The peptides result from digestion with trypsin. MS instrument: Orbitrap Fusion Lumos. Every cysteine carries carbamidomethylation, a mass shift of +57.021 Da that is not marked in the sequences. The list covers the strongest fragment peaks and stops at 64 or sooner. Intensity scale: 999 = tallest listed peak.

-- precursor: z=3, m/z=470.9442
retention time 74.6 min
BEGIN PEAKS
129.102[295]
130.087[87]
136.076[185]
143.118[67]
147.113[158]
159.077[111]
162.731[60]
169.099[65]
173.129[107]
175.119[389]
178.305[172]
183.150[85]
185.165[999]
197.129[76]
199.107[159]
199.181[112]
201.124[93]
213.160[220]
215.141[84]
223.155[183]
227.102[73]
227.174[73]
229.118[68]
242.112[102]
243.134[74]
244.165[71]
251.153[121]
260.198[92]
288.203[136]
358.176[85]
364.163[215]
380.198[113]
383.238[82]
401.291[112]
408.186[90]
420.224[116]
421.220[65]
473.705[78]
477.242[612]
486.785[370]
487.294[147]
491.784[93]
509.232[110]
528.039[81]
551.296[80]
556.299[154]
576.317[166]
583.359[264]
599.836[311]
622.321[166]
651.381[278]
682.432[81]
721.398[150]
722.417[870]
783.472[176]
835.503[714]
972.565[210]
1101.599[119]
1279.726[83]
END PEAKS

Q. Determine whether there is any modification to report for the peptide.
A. No reportable modification.

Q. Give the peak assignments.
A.
m/z 185.165: a2
m/z 722.417: y6
m/z 835.503: y7
m/z 477.242: int. PEHL
m/z 175.119: y1
m/z 486.785: y8(2+)
m/z 599.836: y10(2+)
m/z 651.381: y5
m/z 213.160: b2
m/z 364.163: int. PEH
m/z 972.565: y8
m/z 136.076: Y immonium
m/z 576.317: b5
m/z 199.107: int. PE-CO
m/z 288.203: y2
m/z 1101.599: y9
m/z 199.181: int. LI-CO
m/z 401.291: y3
m/z 159.077: int. AS
m/z 1279.726: y11-H2O
m/z 551.296: y9(2+)
m/z 197.129: int. VP
m/z 227.102: int. PE
m/z 227.174: int. LI

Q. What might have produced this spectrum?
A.
* LVPEHLASYLIR, very strong, 99%

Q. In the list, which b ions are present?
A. b2 and b5.

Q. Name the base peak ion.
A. What appears at m/z 185.165 is a2, namely the first 2 residues (LV), charge 1+, minus CO.